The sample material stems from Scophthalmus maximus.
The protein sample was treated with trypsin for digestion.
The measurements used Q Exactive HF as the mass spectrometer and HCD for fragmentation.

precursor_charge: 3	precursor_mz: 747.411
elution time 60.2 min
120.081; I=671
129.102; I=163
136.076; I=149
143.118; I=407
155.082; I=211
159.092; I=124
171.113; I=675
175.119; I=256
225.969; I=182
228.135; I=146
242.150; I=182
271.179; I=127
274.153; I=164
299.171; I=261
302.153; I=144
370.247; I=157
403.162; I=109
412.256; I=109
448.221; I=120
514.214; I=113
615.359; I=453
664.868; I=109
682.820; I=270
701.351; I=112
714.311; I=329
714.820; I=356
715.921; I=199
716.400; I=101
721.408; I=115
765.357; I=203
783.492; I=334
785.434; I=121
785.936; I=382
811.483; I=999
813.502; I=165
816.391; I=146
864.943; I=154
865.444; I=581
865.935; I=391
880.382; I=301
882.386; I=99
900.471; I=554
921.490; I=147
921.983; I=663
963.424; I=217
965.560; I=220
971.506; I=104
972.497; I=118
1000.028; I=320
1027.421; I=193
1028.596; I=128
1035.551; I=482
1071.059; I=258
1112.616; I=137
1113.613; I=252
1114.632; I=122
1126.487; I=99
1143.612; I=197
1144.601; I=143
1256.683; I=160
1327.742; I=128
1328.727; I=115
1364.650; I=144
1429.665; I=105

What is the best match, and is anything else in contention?
VAAGVLC(+57.02)ELALDKPSAEIIDR
Confidence: fairly high

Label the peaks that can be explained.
{"b_2": 171.113, "y_16^2+": 921.983, "y_15^2+": 865.444, "y_8": 900.471, "y_19^2+": 1035.551, "a_2": 143.118, "y_18^2+": 1000.028, "b_4": 299.171, "y_20^2+": 1071.059, "y_1": 175.119, "y_10": 1143.612, "b_3": 242.150, "y_11": 1256.683, "int. AGV": 228.135, "y_12": 1327.742, "y_14^2+": 785.434, "int. LC(+57.02)E": 403.162, "y_17^2+": 971.506, "y_6": 716.400}

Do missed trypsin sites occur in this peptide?
No site was missed.

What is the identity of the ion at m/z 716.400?
Ion y_6 is the peak at m/z 716.400: the last 6 residues (AEIIDR), charge 1+.